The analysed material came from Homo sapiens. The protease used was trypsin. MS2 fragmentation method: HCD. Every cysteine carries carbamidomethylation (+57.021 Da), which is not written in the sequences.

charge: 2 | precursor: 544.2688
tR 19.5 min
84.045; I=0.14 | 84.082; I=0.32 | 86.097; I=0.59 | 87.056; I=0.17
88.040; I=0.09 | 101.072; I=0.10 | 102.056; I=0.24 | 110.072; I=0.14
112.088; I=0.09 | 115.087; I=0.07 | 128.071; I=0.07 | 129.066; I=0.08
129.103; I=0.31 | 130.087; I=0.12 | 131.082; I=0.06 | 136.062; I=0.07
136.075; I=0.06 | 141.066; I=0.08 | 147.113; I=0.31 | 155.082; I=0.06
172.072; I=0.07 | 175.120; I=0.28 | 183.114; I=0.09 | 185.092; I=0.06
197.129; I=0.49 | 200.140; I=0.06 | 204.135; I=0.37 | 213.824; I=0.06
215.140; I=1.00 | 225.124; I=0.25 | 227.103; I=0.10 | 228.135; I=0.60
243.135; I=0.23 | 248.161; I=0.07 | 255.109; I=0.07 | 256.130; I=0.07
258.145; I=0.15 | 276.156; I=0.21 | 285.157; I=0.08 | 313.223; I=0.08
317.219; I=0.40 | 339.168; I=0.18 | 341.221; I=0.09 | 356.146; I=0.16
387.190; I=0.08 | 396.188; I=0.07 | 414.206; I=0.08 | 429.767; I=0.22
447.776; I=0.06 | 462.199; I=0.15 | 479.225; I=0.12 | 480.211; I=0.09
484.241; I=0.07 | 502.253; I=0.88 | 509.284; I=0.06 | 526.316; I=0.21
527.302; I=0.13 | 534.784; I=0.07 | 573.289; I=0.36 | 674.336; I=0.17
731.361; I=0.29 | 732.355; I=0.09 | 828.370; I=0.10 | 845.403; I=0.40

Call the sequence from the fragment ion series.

Precursor m/z = 544.2688, charge = 2+, neutral mass = 1086.523 Da.

In the y series, reading runs from the C-terminus and begins at water plus a proton (19.018):
y1 147.113: +128.095 = K
y2 276.156: +129.043 = E
y4 502.253: +226.097 = a mass that would fit E + P
y5 573.289: +71.036 = A
y6 674.336: +101.047 = T
y7 731.361: +57.025 = G
y8 845.403: +114.042 = N
Between the last y ion and the whole peptide (MH+): 242.13 = a mass that would fit E + L/I, or K + N

What the steps support is <242.13>NGTA<226.097>EK; they leave the rest open.

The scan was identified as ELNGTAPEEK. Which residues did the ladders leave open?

Gap 242.13 -> EL (242.127)
Gap 226.097 -> PE (226.095)
The whole peptide comes to 1086.519 Da, against 1086.523 measured.

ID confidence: near certain, 99%
Ion assignments:
- imm. E-H2O, 84.045
- imm. K-NH3, 84.082
- imm. L/I, 86.097
- imm. N, 87.056
- a(1), 102.056
- y(1)-H2O, 129.103
- y(1)-NH3, 130.087
- y(1), 147.113
- int NG, 172.072
- int LN-CO, 200.140
- a(2), 215.140
- b(2)-H2O, 225.124
- int PE, 227.103
- int LN, 228.135
- b(2), 243.135
- y(2)-H2O, 258.145
- y(2), 276.156
- int LNG, 285.157
- b(3)-H2O, 339.168
- int PEE, 356.146
- y(3)-H2O, 387.190
- b(4)-H2O, 396.188
- y(4)-H2O, 484.241
- y(4), 502.253
- y(5), 573.289
- y(6), 674.336
- y(7), 731.361
- y(8)-NH3, 828.370
- y(8), 845.403